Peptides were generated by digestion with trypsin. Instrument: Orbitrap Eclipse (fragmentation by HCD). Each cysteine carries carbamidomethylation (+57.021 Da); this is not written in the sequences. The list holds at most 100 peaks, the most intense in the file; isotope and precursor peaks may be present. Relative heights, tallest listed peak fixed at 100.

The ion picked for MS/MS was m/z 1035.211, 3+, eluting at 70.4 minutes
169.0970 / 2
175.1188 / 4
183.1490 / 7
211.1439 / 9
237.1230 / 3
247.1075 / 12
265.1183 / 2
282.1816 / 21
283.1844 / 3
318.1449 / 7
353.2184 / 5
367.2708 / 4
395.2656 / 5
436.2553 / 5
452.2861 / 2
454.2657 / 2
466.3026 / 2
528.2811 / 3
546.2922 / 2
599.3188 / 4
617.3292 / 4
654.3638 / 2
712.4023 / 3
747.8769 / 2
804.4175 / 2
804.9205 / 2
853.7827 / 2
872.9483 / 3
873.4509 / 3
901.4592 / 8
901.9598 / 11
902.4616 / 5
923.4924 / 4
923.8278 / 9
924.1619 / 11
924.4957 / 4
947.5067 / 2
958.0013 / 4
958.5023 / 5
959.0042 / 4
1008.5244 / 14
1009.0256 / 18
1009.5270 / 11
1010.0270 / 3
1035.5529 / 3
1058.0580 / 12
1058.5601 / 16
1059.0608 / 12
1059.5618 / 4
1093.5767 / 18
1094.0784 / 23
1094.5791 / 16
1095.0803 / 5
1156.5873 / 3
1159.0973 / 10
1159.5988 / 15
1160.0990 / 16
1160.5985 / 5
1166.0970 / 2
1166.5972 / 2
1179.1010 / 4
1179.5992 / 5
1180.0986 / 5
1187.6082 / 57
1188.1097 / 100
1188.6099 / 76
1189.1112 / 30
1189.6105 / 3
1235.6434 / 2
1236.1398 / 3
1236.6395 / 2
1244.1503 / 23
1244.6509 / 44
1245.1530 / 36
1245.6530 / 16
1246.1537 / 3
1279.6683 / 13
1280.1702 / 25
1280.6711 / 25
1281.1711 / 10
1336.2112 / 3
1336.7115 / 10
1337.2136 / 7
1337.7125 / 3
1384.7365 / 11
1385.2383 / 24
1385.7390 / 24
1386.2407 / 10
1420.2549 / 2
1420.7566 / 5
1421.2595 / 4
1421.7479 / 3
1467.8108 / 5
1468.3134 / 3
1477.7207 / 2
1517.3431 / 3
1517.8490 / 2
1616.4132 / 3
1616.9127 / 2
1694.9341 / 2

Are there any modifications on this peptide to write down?
No reportable modification.

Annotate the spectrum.
m/z 175.12: y1
m/z 747.88: y14 2+
m/z 804.42: y15 2+
m/z 872.95: y16 2+
m/z 901.46: y17 2+
m/z 958.00: y18 2+
m/z 1008.52: y19 2+
m/z 1058.06: y20 2+
m/z 1093.58: y21 2+
m/z 1159.10: y22 2+
m/z 1187.61: y23 2+
m/z 1244.15: y24 2+
m/z 1279.67: y25 2+
m/z 1336.21: y26 2+
m/z 1384.74: y27 2+
m/z 923.49: y27 3+
m/z 1420.25: y28 2+
m/z 265.12: b2
m/z 546.29: b5
m/z 617.33: b6
m/z 1477.72: y14-NH3
m/z 1179.10: y23-NH3 2+
m/z 1235.64: y24-NH3 2+
m/z 247.11: b2-H2O
m/z 318.14: b3-H2O
m/z 528.28: b5-H2O
m/z 599.32: b6-H2O
m/z 712.40: b7-H2O
m/z 237.12: a2
m/z 169.10: int AP
m/z 183.15: int PL-CO
m/z 211.14: int PL
m/z 282.18: int APL
m/z 353.22: int APLA
m/z 395.27: int PLAI
m/z 452.29: int PLAIG
m/z 283.18: int APL M+1
m/z 804.92: y15 2+ M+1
m/z 873.45: y16 2+ M+1
m/z 901.96: y17 2+ M+1
m/z 902.46: y17 2+ M+2
m/z 923.83: y27 3+ M+1
m/z 924.16: y27 3+ M+2
m/z 924.50: y27 3+ M+3
m/z 958.50: y18 2+ M+1
m/z 959.00: y18 2+ M+2
m/z 1009.03: y19 2+ M+1
m/z 1009.53: y19 2+ M+2
m/z 1010.03: y19 2+ M+3
m/z 1058.56: y20 2+ M+1
m/z 1059.06: y20 2+ M+2
m/z 1059.56: y20 2+ M+3
m/z 1094.08: y21 2+ M+1
m/z 1094.58: y21 2+ M+2
m/z 1095.08: y21 2+ M+3
m/z 1159.60: y22 2+ M+1
m/z 1160.10: y22 2+ M+2
m/z 1160.60: y22 2+ M+3
m/z 1179.60: y23-NH3 2+ M+1
m/z 1180.10: y23-NH3 2+ M+2
m/z 1188.11: y23 2+ M+1
m/z 1188.61: y23 2+ M+2
m/z 1189.11: y23 2+ M+3
m/z 1236.14: y24-NH3 2+ M+1
m/z 1236.64: y24-NH3 2+ M+2
m/z 1244.65: y24 2+ M+1
m/z 1245.15: y24 2+ M+2
m/z 1245.65: y24 2+ M+3
m/z 1280.17: y25 2+ M+1
m/z 1280.67: y25 2+ M+2
m/z 1281.17: y25 2+ M+3
m/z 1336.71: y26 2+ M+1
m/z 1337.21: y26 2+ M+2
m/z 1337.71: y26 2+ M+3
m/z 1385.24: y27 2+ M+1
m/z 1385.74: y27 2+ M+2
m/z 1386.24: y27 2+ M+3
m/z 1420.76: y28 2+ M+1
m/z 1421.26: y28 2+ M+2

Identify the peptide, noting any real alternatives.
- YTAPLAIGMAVTLGHLGTIRYTGASMNPAR	0.99